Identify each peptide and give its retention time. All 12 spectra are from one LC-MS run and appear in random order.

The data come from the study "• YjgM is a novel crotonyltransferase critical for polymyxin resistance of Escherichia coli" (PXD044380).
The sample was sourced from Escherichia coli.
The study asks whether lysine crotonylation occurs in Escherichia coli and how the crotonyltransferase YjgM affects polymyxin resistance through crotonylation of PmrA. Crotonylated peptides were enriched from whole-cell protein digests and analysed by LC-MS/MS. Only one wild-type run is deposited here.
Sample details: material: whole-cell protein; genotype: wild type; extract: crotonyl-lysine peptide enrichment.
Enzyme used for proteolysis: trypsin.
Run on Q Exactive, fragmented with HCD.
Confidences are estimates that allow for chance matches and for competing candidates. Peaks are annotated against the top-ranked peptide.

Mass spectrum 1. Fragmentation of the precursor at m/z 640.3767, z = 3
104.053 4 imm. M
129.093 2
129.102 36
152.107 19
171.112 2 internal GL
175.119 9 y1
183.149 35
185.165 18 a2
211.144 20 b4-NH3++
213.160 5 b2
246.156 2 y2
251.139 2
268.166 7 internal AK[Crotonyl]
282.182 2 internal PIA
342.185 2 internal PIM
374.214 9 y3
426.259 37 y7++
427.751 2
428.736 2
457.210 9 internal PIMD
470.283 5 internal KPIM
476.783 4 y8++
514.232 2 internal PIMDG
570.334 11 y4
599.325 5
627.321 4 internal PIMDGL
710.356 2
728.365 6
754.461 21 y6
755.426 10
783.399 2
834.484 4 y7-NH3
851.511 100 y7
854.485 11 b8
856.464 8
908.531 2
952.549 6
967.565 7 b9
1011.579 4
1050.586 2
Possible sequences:
* VIKPIMDGLTPIAK[Crotonyl]QAR | 99%
RT: 32.6 min

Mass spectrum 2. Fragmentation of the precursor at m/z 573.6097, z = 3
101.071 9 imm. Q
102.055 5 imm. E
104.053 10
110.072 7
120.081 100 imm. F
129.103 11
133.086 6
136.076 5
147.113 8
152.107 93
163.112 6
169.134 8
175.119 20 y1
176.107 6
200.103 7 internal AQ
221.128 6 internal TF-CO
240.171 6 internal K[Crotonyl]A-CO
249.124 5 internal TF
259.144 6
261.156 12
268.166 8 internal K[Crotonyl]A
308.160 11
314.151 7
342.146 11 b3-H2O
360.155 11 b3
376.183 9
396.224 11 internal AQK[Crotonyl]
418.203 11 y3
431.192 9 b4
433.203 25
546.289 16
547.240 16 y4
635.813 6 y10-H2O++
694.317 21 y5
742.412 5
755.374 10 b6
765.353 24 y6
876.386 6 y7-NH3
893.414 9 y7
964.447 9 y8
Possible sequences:
* [Gln->pyro-Glu]-QTFAQK[Crotonyl]AQAFEQDR | 99%
RT: 43.0 min

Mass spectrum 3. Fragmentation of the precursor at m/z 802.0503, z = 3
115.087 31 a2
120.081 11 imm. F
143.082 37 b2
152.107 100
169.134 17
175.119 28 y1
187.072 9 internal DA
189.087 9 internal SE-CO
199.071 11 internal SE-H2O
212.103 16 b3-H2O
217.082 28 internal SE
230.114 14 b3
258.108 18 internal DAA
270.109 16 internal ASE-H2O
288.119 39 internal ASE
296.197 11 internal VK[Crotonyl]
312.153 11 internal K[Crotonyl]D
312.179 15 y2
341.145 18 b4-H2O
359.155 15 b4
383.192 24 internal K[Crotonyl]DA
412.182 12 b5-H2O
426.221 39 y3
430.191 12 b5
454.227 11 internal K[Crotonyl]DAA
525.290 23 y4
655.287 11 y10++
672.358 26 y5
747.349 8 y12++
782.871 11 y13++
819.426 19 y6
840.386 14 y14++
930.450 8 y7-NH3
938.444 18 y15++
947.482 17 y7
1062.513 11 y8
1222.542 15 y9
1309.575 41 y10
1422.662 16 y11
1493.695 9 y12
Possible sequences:
* AASEAVK[Crotonyl]DAALSC[Carbamidomethyl]DQFFVNHR | 99%
RT: 35.0 min

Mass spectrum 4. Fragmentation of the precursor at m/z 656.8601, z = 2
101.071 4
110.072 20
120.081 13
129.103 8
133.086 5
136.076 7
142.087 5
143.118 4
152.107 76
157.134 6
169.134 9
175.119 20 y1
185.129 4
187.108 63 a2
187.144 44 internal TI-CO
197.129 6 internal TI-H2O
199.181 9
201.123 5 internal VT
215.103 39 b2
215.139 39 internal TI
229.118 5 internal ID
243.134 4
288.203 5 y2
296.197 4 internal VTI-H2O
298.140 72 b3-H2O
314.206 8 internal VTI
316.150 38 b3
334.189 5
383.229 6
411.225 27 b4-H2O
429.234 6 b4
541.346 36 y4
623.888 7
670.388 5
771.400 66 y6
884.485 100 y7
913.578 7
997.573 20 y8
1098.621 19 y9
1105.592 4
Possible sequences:
* DVTIIDDGK[Crotonyl]LR | 99%
RT: 29.6 min

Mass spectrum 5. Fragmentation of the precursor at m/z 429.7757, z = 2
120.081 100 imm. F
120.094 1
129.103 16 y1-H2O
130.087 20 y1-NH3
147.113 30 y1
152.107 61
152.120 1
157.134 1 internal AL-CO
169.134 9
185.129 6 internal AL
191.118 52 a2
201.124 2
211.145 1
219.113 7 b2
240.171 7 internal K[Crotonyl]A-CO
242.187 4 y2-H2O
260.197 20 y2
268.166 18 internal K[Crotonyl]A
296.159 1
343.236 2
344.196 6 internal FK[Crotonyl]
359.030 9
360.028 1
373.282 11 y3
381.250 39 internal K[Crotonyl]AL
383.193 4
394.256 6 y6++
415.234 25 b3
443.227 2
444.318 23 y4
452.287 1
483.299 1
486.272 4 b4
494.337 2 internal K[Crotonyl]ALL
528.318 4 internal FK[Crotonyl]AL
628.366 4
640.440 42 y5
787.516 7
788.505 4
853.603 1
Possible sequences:
* AFK[Crotonyl]ALLK | 99%
RT: 23.9 min

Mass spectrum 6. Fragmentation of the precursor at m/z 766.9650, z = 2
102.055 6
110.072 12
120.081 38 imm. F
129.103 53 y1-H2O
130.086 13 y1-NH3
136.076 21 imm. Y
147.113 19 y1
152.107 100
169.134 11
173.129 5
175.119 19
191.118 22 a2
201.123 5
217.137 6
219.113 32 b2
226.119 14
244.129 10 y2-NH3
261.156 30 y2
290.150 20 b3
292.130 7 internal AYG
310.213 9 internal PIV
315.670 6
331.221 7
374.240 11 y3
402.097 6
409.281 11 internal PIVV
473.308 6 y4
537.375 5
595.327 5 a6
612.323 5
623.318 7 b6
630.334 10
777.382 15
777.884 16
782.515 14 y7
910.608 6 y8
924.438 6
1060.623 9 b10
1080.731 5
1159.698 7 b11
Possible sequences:
* AFAYGLKPIVVINK | 99%
RT: 29.6 min

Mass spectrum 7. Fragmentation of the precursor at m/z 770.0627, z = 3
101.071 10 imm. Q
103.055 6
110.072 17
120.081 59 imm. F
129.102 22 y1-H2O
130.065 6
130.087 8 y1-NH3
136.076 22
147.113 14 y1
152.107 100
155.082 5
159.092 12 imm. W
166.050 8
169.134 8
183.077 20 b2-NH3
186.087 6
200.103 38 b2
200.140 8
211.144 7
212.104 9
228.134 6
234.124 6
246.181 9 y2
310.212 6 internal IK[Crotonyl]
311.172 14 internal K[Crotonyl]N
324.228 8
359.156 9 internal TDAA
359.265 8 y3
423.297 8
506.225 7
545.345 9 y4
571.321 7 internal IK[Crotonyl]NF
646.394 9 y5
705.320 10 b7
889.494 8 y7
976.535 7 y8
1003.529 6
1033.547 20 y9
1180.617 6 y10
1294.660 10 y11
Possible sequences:
* AQFTDAAIK[Crotonyl]NFGSGWTWLVK | 99%
RT: 52.5 min

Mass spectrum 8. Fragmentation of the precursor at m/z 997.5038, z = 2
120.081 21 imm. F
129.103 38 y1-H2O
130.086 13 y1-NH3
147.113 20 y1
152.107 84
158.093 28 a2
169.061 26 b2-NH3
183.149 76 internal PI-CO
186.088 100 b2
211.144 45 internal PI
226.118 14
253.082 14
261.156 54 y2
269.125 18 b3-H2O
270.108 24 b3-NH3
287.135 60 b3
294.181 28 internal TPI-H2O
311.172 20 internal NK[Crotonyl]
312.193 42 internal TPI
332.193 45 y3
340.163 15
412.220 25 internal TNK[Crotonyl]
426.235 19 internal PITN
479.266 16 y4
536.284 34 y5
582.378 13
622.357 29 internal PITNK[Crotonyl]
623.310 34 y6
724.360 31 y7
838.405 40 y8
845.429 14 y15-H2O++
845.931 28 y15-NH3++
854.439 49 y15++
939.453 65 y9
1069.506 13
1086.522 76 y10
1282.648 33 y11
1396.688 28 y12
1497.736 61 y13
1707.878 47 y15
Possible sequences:
* NATPITNK[Crotonyl]FTNTSGFANK | 99%
RT: 30.3 min

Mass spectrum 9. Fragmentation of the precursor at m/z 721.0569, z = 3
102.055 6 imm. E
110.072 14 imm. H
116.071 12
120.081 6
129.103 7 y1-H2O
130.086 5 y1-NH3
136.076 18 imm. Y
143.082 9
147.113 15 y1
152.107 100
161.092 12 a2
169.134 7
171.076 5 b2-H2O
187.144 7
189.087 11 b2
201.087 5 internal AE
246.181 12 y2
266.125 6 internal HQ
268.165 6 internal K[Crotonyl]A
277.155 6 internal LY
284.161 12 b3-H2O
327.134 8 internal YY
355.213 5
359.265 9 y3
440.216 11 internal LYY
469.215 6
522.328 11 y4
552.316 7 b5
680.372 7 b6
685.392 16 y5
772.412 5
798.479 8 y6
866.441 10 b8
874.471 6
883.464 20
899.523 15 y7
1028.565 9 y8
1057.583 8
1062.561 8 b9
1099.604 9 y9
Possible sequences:
* STLIHQGEK[Crotonyl]AETLYYIVK | 99%
RT: 37.9 min

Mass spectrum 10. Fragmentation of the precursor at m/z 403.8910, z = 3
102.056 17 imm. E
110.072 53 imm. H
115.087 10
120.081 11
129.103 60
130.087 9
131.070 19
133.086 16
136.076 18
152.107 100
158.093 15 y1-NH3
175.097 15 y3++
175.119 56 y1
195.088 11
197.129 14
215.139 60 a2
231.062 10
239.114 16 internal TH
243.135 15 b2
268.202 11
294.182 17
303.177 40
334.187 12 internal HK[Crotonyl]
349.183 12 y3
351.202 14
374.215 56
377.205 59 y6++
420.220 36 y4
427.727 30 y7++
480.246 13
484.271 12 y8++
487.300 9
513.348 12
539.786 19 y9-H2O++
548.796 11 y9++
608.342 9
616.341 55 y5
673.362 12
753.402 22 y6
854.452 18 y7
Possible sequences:
* LEITHK[Crotonyl]ASSR | 99%
RT: 8.1 min

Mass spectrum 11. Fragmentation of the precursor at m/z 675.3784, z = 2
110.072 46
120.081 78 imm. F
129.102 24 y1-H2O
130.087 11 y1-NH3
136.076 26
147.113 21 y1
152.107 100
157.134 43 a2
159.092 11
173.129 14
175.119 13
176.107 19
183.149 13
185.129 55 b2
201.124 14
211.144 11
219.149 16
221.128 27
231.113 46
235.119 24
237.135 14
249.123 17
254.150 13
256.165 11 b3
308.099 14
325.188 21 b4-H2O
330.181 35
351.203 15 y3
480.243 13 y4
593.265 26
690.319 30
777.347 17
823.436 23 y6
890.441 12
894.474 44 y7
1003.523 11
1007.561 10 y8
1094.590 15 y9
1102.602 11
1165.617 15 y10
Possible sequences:
* LAASIAFK[Crotonyl]EGFK | 99%
RT: 36.5 min

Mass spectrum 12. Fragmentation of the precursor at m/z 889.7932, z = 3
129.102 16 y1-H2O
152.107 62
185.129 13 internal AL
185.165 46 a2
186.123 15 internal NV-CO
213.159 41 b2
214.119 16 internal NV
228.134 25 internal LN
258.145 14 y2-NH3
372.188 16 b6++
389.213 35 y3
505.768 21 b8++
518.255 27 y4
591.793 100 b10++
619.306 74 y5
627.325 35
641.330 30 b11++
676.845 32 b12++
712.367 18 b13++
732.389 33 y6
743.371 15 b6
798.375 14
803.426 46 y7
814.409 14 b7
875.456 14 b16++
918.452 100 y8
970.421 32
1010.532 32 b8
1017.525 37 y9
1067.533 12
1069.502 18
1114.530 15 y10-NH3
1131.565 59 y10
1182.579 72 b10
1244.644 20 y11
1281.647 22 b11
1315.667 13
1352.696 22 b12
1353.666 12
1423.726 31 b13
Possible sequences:
* LVYEHTAK[Crotonyl]GDVAALNVDALTENQK | 99%
RT: 34.6 min